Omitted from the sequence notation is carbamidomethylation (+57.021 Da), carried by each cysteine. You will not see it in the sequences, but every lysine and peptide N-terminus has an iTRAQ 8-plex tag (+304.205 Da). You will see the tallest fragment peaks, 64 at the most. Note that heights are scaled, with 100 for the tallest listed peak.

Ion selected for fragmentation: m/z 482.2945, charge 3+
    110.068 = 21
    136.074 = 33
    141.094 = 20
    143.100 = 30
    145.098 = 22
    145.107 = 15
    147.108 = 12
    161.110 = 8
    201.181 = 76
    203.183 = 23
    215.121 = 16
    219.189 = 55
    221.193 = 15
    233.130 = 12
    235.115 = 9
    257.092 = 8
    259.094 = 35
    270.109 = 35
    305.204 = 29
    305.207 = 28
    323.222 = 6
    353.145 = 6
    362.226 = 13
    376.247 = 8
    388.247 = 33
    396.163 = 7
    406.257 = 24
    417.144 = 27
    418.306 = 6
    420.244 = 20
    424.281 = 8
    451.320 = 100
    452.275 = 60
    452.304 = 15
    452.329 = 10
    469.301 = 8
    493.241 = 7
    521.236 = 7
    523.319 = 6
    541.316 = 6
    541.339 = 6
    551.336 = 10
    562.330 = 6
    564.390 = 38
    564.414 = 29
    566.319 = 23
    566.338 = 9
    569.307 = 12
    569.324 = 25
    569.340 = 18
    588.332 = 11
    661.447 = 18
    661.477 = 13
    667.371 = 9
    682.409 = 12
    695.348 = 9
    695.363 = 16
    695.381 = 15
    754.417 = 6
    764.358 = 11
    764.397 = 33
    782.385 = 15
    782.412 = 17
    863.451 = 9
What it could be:
1. FNESVLK (very high, 99%)
Precursor mass error: +4.8 ppm
Matched intensity: 22%
Order not fixed by the main ion series: V5-L6
Annotation:
424.28	a1
451.32	y1
452.28	b1
566.32	b2
667.37	a3
695.36	b3
764.40	b4-H2O
782.41	b4
863.45	b5-H2O

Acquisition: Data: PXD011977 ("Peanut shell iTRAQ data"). The sample was taken from Arachis hypogaea. Sample details: run type: fraction series; material: shell; extract: high-pH reversed-phase peptide fraction; itraq channels: mixed treatment conditions. Proteolysis was carried out with trypsin. Tandem mass spectra were obtained on TripleTOF 5600.